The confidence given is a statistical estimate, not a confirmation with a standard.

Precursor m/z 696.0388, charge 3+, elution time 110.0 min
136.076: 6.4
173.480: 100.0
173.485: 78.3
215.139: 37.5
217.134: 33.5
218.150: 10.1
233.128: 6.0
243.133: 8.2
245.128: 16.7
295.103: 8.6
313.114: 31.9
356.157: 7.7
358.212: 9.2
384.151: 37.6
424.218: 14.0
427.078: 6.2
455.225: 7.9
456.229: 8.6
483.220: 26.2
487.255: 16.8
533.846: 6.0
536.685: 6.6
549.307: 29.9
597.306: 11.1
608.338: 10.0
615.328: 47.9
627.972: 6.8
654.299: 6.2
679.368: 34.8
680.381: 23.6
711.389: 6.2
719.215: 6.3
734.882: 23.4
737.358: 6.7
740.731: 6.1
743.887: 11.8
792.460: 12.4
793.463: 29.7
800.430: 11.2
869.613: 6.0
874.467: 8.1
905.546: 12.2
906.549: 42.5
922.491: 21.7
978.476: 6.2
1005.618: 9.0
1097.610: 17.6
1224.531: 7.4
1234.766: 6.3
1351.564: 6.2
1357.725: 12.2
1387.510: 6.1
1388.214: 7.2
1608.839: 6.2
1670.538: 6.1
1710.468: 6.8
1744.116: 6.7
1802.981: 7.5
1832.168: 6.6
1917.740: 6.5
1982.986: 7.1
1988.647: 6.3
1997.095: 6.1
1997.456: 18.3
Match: EIPFLEPYPSHANFILAK, 90%
Mods: none; Precursor mass error: +0.5 ppm; Explained intensity: 30%; Cleavages seen: 6 of 17; Source protein: histidinol-phosphate transaminase (CHLRE_16g672385v5, A8J3D3); Protein positions: 302-319; Organism: Chlamydomonas reinhardtii; Stretches of unproven order: E1-I2, P3-F4, P7-Y8, P9-L16, A17-K18
Peak identities: Y immonium at 136.076; a2 at 215.139; y2 at 218.150; b2 at 243.133; internal IPF at 358.212; b4 at 487.255; y10²⁺ at 549.307; y16³⁺ at 615.328; internal PSHANF at 654.299; y12²⁺ at 679.368; y13-H2O²⁺ at 734.882; y13²⁺ at 743.887; y14²⁺ at 800.430; y16²⁺ at 922.491; y10 at 1097.610; y12 at 1357.725

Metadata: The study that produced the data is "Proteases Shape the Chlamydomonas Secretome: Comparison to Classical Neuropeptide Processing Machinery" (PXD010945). The specimen is from Chlamydomonas reinhardtii. The sample: material: soluble secretome of mating gametes; extract: SDS-PAGE gel slice, tryptic digest. The digesting enzyme was trypsin. Mass spectrometer Orbitrap Fusion, fragmentation HCD.